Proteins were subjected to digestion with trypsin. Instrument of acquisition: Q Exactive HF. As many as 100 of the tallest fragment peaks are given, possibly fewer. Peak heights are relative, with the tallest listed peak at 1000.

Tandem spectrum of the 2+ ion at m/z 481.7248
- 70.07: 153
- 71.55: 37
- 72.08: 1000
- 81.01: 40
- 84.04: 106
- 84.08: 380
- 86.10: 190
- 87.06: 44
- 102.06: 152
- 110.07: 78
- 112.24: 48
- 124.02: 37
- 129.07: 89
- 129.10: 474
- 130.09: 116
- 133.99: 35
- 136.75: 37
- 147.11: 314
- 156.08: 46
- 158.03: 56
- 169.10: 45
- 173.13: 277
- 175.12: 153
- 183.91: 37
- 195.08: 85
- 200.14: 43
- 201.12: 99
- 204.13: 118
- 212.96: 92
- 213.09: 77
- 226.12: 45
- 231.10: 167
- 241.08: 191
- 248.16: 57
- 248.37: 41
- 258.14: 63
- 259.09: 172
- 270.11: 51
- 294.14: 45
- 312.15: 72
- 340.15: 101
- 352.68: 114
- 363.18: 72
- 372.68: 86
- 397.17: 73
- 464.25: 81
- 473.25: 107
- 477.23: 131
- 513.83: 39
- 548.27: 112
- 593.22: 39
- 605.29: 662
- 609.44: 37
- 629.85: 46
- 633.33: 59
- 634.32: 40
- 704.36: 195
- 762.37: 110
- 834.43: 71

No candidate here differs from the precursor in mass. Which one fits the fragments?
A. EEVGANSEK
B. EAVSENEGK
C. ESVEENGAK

Answer A: EEVGANSEK. Tally of matched b and y ions: 7 for A, 3 for B and 1 for C.

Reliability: 0.99
Fragment assignments: immonium V = 72.08 | immonium E-H2O = 84.04 | immonium K-NH3 = 84.08 | immonium N = 87.06 | a1 = 102.06 | internal GA = 129.07 | y1-H2O = 129.10 | y1-NH3 = 130.09 | y1 = 147.11 | a2 = 231.10 | b2-H2O = 241.08 | y2-H2O = 258.14 | b2 = 259.09 | y6-H2O 2+ = 294.14 | b3-H2O = 340.15 | y7 2+ = 352.68 | b4-H2O = 397.17 | y4 = 477.23 | y5 = 548.27 | y6 = 605.29 | y7 = 704.36